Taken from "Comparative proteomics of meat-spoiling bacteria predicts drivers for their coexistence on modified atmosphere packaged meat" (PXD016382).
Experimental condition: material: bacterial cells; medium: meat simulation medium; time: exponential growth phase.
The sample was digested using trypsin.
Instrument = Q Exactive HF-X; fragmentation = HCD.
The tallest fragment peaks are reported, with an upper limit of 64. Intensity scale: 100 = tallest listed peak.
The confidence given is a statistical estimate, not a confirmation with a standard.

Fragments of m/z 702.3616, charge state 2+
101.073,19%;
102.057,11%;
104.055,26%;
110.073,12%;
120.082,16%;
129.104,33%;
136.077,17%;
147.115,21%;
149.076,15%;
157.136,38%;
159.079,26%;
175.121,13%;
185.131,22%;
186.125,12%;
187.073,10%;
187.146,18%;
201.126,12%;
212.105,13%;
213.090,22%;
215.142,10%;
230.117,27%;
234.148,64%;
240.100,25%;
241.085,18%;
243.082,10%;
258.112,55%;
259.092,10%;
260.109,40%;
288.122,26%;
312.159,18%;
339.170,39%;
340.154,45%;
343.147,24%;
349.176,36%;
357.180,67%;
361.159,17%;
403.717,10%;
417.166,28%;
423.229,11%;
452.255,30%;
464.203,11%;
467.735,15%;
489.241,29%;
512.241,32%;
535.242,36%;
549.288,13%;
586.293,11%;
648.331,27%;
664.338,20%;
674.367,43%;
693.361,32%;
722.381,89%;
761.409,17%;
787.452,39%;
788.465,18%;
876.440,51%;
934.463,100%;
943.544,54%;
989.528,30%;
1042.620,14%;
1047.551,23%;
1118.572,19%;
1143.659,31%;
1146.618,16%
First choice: QEVLPDPIYN(+0.98)SK (firm)
Elemental formula: C63H98N14O22 | Calculated mass: 1402.6980 Da | Share of listed intensity explained: 52% | Cleavages seen: 8 of 11 | Species: Leuconostoc gelidum | Measured neutral mass: 1402.709 Da | Residues the ladder does not order: Q1-E2, P5-D6, P7-I8
Interpreted peaks:
101.073,19% [a_1+];
102.057,11% [imm E];
104.055,26% [?];
110.073,12% [?];
120.082,16% [?];
129.104,33% [y_1-H2O+];
136.077,17% [imm Y];
147.115,21% [y_1+];
149.076,15% [?];
157.136,38% [?];
159.079,26% [?];
175.121,13% [?];
185.131,22% [?];
186.125,12% [?];
187.073,10% [?];
187.146,18% [?];
201.126,12% [?];
212.105,13% [?];
213.090,22% [internal-PD];
215.142,10% [?];
230.117,27% [a_2+];
234.148,64% [y_2+];
240.100,25% [b_2-H2O+];
241.085,18% [b_2-NH3+];
243.082,10% [?];
258.112,55% [b_2+];
259.092,10% [?];
260.109,40% [?];
288.122,26% [?];
312.159,18% [?];
339.170,39% [b_3-H2O+];
340.154,45% [b_3-NH3+];
343.147,24% [?];
349.176,36% [y_3+];
357.180,67% [b_3+];
361.159,17% [?];
403.717,10% [?];
417.166,28% [?];
423.229,11% [internal-LPDP];
452.255,30% [b_4-H2O+];
464.203,11% [?];
467.735,15% [y_8++];
489.241,29% [internal-DPIY];
512.241,32% [y_4+];
535.242,36% [?];
549.288,13% [?];
586.293,11% [internal-PDPIY];
648.331,27% [?];
664.338,20% [b_6-H2O+];
674.367,43% [?];
693.361,32% [prec-H2O++];
722.381,89% [y_6+];
761.409,17% [?];
787.452,39% [?];
788.465,18% [?];
876.440,51% [?];
934.463,100% [y_8+];
943.544,54% [?];
989.528,30% [?];
1042.620,14% [?];
1047.551,23% [y_9+];
1118.572,19% [?];
1143.659,31% [?];
1146.618,16% [y_10+]